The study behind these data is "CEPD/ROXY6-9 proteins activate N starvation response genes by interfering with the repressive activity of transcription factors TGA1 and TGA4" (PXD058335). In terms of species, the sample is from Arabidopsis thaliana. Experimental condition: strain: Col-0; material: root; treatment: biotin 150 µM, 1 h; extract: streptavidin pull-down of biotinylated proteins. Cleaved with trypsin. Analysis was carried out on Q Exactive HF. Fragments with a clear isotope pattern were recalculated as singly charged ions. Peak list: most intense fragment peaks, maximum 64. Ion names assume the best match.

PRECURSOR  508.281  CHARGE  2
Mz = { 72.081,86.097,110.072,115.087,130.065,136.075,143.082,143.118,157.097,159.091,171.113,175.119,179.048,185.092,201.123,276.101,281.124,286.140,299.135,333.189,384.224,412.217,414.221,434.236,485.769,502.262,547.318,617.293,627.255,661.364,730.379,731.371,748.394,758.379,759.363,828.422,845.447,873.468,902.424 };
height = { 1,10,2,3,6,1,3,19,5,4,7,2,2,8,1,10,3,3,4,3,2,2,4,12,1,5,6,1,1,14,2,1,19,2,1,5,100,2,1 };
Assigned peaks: 175.119 y1 | 333.189 y3 | 434.236 y4 | 547.318 y5 | 661.364 y6 | 748.394 y7 | 845.447 y8 | 171.113 b2 | 730.379 y7-H2O | 731.371 y7-NH3 | 828.422 y8-NH3 | 414.221 y8-H2O++ | 143.118 a2 | 157.097 int(PS-CO) | 185.092 int(PS) | 281.124 int(PSN-H2O) | 299.135 int(PSN) | 412.217 int(LPSN) | 86.097 immonium L/I
Top candidate: GLPSNLTASR (near certain, 99%)
Explained intensity: 81% | Bond coverage: 7 of 9 | Cleavage: one end was not made by the enzyme